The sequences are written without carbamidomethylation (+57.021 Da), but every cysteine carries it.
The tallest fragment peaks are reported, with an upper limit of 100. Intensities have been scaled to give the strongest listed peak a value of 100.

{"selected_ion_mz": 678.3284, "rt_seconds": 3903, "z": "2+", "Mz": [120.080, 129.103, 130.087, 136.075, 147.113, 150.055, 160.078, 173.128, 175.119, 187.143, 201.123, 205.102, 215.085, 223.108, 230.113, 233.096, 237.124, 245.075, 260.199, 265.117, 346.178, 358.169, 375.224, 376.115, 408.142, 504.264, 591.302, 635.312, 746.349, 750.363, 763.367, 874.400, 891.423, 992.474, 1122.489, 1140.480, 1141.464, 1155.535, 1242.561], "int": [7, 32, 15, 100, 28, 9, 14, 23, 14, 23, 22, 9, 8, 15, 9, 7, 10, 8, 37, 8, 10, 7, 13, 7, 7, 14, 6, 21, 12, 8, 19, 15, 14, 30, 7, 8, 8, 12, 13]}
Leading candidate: LSYTQQMEDLK
Certainty: confident
Modified residues: none
Monoisotopic mass: 1354.6439 Da
Mass error: -1.2 ppm
Order taken from the database: none
Fragment assignments:
mz,ion
129.103,y1-18
130.087,y1-17
136.075,imm Y
147.113,y1
173.128,a2
201.123,b2
230.113,TQ internal
237.124,YT-28 internal
245.075,ED internal
260.199,y2
265.117,YT internal
346.178,b3-18
375.224,y3
376.115,MED internal
504.264,y4
635.312,y5
746.349,y6-17
763.367,y6
874.400,y7-17
891.423,y7
992.474,y8
1155.535,y9
1242.561,y10

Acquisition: This one is from Rattus norvegicus. Sample details: material: neonatal cardiomyocyte and sympathetic neuron co-culture cells; treatment: co-culture with sympathetic stellate neurons. The digesting enzyme was trypsin. What were the spectra measured on? Q Exactive.